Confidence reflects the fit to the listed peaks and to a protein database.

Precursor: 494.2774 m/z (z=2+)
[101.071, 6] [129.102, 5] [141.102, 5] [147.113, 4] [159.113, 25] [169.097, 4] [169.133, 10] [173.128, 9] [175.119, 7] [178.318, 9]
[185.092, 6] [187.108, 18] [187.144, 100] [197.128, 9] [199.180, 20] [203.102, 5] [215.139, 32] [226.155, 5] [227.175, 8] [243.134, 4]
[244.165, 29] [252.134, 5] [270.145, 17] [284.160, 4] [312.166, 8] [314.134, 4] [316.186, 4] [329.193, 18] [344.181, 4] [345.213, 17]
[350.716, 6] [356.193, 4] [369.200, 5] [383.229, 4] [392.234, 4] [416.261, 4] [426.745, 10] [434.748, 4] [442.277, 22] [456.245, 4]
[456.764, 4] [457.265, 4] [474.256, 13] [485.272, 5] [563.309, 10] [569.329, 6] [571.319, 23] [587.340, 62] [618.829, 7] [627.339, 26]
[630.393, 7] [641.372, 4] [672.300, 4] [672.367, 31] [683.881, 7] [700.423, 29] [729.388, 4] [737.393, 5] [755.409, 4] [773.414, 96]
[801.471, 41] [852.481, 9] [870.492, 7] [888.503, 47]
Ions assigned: {"175.119": "y1", "329.193": "y3", "442.277": "y4", "571.319": "y5", "672.367": "y6", "773.414": "y7", "215.139": "b2", "316.186": "b3", "312.166": "y3-NH3", "755.409": "y7-H2O", "434.748": "y8-H2O++", "197.128": "b2-H2O", "187.144": "a2", "485.272": "parent-H2O++", "344.181": "int(TEL)"}
First choice: TLTTELPGR - 99%
Mass error: +0.6 ppm
Intensity explained: 40%
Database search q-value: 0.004
Observed mass: 986.540 Da
Peptide ends: one end was not made by the enzyme

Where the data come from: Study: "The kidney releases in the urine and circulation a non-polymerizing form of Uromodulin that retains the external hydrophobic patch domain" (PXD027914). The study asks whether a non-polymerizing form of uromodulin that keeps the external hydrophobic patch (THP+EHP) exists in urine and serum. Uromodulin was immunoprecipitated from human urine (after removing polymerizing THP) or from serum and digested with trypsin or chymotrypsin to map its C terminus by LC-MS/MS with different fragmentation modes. The proteins underwent trypsin digestion. The method of fragmentation was HCD.